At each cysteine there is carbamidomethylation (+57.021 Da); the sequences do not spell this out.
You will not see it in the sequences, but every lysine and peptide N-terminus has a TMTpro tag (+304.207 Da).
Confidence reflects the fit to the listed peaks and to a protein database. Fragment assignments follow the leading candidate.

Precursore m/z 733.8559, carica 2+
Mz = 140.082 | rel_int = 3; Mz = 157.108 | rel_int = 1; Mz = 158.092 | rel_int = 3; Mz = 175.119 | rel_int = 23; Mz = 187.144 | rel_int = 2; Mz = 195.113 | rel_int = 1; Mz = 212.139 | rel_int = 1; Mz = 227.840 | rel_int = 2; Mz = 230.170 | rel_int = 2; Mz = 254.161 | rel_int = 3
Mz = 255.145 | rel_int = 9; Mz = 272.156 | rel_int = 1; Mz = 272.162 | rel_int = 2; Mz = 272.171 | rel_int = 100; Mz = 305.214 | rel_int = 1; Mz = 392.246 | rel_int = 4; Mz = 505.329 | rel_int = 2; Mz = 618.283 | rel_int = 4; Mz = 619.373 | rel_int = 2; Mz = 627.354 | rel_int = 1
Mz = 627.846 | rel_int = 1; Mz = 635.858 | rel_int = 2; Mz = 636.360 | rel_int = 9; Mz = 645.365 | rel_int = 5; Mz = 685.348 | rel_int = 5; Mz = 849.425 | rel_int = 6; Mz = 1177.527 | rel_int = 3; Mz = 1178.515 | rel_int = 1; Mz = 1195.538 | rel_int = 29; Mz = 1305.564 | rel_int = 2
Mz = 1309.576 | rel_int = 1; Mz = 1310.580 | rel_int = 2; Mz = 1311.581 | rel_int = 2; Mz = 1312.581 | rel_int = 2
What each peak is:
- 272.171: y2
- 1195.538: b9
- 175.119: y1
- 255.145: y2-NH3
- 849.425: b5
- 618.283: y6
- 392.246: b1
- 158.092: y1-NH3
- 254.161: y2-H2O
- 1177.527: b9-H2O
- 505.329: b2
- 619.373: b3
- 305.214: intact tag
- 1178.515: b9-NH3
- 157.108: y1-H2O
Sequences that fit:
1) SLNDDGSSDPR - near certain
Mass error: +0.2 ppm | Explained intensity: 81% | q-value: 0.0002 | From protein: Atrophin-1 (ATN1, P54259) | Protein positions: 112-122 | Protein's organism: Homo sapiens | Measured neutral mass: 1465.697 Da

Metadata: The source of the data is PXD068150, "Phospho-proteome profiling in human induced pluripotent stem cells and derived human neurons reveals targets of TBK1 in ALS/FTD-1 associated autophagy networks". Sample: Homo sapiens. The sample: method: TMTpro 18-plex, Orbitrap HCD MS2. Digestion of the proteins employed trypsin. Peptides were fragmented with HCD.